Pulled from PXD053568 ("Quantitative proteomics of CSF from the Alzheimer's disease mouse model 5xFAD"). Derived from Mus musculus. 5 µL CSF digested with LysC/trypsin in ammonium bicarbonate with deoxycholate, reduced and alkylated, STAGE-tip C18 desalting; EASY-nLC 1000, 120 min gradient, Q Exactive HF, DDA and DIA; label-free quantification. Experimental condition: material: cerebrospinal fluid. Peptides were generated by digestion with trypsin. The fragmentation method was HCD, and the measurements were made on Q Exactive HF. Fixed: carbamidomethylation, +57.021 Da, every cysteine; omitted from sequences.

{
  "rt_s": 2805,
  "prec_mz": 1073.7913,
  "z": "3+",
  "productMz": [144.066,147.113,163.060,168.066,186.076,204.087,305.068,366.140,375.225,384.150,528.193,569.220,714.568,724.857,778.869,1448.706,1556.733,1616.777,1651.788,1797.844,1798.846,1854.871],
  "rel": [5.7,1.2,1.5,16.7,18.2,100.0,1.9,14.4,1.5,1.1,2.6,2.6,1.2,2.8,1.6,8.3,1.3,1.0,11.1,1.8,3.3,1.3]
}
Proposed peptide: unidentified
Neutral mass: 3218.352 Da